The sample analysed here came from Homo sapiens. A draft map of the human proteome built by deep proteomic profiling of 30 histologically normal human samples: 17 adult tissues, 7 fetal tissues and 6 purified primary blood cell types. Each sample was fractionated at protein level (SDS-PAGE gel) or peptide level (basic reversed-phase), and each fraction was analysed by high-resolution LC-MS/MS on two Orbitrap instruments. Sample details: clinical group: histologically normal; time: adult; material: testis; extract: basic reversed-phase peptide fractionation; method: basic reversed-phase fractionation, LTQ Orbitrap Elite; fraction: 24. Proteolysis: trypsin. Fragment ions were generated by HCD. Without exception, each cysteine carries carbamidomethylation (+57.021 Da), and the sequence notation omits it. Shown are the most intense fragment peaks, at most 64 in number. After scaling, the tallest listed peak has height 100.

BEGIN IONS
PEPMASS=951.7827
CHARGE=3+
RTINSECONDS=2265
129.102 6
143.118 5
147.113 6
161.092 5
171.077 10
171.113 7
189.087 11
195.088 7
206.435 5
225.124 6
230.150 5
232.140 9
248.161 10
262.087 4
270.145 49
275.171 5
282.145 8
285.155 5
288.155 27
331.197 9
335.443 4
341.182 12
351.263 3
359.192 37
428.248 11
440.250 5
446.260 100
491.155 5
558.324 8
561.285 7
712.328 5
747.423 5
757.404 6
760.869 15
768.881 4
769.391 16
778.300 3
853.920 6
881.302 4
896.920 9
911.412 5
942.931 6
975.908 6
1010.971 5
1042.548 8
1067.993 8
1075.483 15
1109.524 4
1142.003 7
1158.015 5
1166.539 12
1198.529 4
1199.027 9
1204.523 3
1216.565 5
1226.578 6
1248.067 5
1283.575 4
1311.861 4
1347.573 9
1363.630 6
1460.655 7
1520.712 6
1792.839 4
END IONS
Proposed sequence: STVAVNM[Oxidation]NDLGSQPHEDREPVDPTTK [0.99]
Modified residues: oxidation on M7
Formula: C117H189N35O46S
Monoisotopic mass: 2852.3247 Da
From protein: Inositol 1,4,5-trisphosphate-gated calcium channel ITPR3 (ITPR3, Q14573)
Species: Homo sapiens
Precursor neutral mass: 2852.326 Da
Order taken from the database: S1-T2, N6-M7, D9-L10, G11-Q13, H15-D17, R18-E19, P20-V21, P23-T24
Labelled peaks: y1-H2O at 129.102, internal VA-CO at 143.118, y1 at 147.113, a2 at 161.092, b2-H2O at 171.077, internal VA at 171.113, b2 at 189.087, y2-H2O at 230.150, y2 at 248.161, internal NM[Oxidation] at 262.087, b3-H2O at 270.145, internal AVN at 285.155, b3 at 288.155, y3-H2O at 331.197, b4-H2O at 341.182, b4 at 359.192, y4-H2O at 428.248, b5-H2O at 440.250, y4 at 446.260, internal NM[Oxidation]ND at 491.155, y5 at 561.285, y12(2+) at 712.328, y7 at 757.404, y13(2+) at 760.869, y16(2+) at 896.920, y18(2+) at 1010.971, y9 at 1042.548, y19(2+) at 1067.993, y21-CH4SO(2+) at 1166.539, y21(2+) at 1198.529, y21(2+) M+1 at 1199.027, b22(2+) at 1204.523, y22(2+) at 1248.067, y23(2+) at 1283.575, y13 at 1520.712, y16 at 1792.839